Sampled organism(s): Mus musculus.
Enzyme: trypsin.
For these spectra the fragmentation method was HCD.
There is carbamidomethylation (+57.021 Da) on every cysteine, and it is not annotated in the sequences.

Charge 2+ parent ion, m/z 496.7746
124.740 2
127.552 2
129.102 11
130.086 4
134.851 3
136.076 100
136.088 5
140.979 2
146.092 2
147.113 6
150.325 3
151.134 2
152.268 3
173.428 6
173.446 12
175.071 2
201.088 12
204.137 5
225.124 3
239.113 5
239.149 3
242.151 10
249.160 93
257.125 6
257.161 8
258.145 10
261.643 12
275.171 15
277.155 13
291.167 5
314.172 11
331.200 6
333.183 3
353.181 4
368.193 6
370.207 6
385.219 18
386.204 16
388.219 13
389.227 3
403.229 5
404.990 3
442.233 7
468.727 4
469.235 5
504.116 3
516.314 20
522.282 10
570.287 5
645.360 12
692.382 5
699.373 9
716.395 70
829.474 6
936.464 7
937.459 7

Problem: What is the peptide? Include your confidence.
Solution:
1. YIAEIQQK - almost certain

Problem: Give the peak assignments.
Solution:
129.102: y1-H2O
130.086: y1-NH3
136.076: imm. Y
147.113: y1
201.088: internal AE
242.151: internal IQ
249.160: a2
257.125: internal QQ
257.161: y2-H2O
258.145: y2-NH3
275.171: y2
277.155: b2
314.172: y5-H2O++
370.207: internal IQQ
385.219: y3-H2O
386.204: y3-NH3
403.229: y3
442.233: internal AEIQ
516.314: y4
645.360: y5
699.373: y6-NH3
716.395: y6
829.474: y7
Probable second peptide in the scan: HRLDLGEDYPSGK (3+), giving y3 291.167, y4 388.219, b4 522.282, b6 692.382